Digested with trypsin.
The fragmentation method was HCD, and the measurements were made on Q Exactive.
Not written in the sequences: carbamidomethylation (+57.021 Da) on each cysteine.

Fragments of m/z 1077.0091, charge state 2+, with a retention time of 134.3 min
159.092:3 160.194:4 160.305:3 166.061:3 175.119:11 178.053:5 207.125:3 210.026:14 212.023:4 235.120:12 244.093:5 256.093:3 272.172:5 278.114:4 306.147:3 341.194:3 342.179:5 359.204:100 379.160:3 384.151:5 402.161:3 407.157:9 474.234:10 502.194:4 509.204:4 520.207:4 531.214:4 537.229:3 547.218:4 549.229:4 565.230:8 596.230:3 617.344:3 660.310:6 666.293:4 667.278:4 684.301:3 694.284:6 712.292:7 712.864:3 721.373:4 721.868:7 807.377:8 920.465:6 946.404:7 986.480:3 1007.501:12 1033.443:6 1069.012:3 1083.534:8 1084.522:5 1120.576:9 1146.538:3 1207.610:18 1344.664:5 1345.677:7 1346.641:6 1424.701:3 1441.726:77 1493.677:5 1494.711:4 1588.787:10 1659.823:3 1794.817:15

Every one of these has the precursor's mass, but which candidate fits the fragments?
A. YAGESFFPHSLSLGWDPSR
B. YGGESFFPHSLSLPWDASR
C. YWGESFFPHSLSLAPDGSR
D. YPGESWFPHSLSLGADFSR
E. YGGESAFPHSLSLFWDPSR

E, i.e. YGGESAFPHSLSLFWDPSR. b and y ions with a match: 6 for A, 4 for B, 1 for C, 1 for D and 23 for E.

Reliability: almost certain
Marked peaks: y_1 at 175.119, y_3 at 359.204, y_4 at 474.234, y_5 at 660.310, y_6 at 807.377, y_7 at 920.465, y_8 at 1007.501, y_9 at 1120.576, y_10 at 1207.610, y_11 at 1344.664, y_12 at 1441.726, y_12 2+ at 721.373, y_13 at 1588.787, y_14 at 1659.823, b_3 at 278.114, b_4 at 407.157, b_6 at 565.230, b_7 at 712.292, b_9 at 946.404, b_10 at 1033.443, b_11 at 1146.538, b_13 at 1346.641, b_16 at 1794.817, y_3-H2O at 341.194, y_3-NH3 at 342.179, y_12-NH3 at 1424.701, y_12-NH3 2+ at 712.864, y_18-H2O 2+ at 986.480, b_6-H2O at 547.218, b_7-H2O at 694.284, a_4 at 379.160, a_6 at 537.229, a_7 at 684.301, PH-CO internal at 207.125, PH internal at 235.120, GGE internal at 244.093, SAF internal at 306.147, imm(W) at 159.092, y_11 iso1 at 1345.677